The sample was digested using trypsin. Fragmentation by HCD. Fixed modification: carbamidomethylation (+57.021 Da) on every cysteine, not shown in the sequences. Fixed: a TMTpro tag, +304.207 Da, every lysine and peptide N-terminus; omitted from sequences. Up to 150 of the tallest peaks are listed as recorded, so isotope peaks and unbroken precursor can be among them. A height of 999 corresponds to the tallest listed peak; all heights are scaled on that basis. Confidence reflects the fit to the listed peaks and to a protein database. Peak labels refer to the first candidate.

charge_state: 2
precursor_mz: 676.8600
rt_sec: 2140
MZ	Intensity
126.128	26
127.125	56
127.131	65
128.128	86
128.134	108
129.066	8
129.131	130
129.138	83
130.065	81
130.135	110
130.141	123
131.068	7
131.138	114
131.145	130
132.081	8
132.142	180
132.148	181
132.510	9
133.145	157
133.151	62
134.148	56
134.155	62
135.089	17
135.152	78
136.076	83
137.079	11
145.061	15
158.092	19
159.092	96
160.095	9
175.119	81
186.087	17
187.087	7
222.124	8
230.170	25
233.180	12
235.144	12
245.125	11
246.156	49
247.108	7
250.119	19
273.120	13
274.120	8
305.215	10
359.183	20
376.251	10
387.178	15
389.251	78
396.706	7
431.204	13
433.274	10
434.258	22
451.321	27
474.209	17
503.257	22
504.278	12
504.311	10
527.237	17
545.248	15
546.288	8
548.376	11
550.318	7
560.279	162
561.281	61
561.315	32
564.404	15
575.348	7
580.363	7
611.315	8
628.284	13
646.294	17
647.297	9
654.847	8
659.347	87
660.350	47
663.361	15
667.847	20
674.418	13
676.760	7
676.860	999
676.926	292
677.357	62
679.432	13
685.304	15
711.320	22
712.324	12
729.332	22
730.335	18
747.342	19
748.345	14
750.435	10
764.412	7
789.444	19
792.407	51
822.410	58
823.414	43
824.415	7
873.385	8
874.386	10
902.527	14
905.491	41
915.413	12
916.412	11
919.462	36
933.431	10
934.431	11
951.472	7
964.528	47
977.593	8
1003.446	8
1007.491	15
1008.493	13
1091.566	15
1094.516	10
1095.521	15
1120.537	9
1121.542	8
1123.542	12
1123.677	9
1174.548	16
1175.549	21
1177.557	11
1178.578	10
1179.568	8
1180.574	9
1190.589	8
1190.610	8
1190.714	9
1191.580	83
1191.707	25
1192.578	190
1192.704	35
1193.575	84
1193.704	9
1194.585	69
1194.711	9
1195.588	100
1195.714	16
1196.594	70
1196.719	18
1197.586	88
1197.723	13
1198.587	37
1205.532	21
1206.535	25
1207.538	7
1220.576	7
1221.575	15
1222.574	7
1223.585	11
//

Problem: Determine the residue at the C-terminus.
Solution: That is arginine (R).

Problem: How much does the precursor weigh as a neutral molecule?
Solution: 1351.705 Da. Working: subtract the proton mass 1.00728 from the m/z, then multiply by 2.

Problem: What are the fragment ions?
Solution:
126.128 reporter ion
127.125 reporter ion
127.131 reporter ion
128.128 reporter ion
128.134 reporter ion
129.131 reporter ion
129.138 reporter ion
130.135 reporter ion
130.141 reporter ion
131.138 reporter ion
131.145 reporter ion
132.142 reporter ion
132.148 reporter ion
133.145 reporter ion
133.151 reporter ion
134.148 reporter ion
134.155 reporter ion
135.152 reporter ion
158.092 y(1)-17
159.092 immonium W
160.095 immonium W iso1
175.119 y(1)
245.125 y(2)-17
305.215 intact tag
431.204 y(3)-17
434.258 b(1)
561.315 y(4)
663.361 b(3)
676.860 precursor^2
677.357 precursor^2 iso1
764.412 a(4)
792.407 b(4)
905.491 b(5)
919.462 y(7)
1091.566 b(6)

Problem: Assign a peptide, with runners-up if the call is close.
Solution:
1. ETQELWSR - 0.99